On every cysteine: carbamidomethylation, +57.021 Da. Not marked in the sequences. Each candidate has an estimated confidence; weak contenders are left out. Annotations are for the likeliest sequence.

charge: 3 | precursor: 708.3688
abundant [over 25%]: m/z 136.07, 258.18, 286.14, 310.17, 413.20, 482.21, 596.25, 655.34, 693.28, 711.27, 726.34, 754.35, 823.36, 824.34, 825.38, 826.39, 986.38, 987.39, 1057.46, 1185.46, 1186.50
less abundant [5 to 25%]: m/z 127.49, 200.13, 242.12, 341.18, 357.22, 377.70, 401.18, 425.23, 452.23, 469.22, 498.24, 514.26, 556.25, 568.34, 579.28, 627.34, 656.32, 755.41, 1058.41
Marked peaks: 136.07 [immonium Y], 242.12 [y4^2], 258.18 [a2], 286.14 [b2], 310.17 [y2], 357.22 [b3], 377.70 [b7^2], 413.20 [b8^2], 425.23 [y3], 482.21 [y4], 498.24 [b10^2], 514.26 [a5], 556.25 [y10-NH3^2 or y10-H2O^2], 579.28 [y5-NH3], 596.25 [y5], 627.34 [a6], 655.34 [b6], 656.32 [b6 13C], 693.28 [y6-NH3], 754.35 [b7], 755.41 [b7 13C], 823.36 [y7], 824.34 [y7 13C], 825.38 [b8], 826.39 [b8 13C], 986.38 [y8], 987.39 [y8 13C], 1057.46 [y9], 1058.41 [y9 13C], 1185.46 [y11], 1186.50 [y11 13C]
Leading candidate: VWAQGIVAIGAAYLNNGDYK [0.99]
Modified residues: none
Calculated monoisotopic mass: 2122.0847 Da
Explained intensity: 86%
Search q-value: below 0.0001
Protein: Phosphoribosyl-AMP cyclohydrolase (Tery_2918, Q110I9)
Neutral mass: 2122.085 Da

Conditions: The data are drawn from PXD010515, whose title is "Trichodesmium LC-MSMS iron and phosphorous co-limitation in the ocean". The sample comes from Trichodesmium erythraeum IMS101. Experimental condition: strain: IMS101. The protease used was trypsin. Instrument | Orbitrap Fusion. Fragment masses are of low resolution, good to about 0.5 m/z.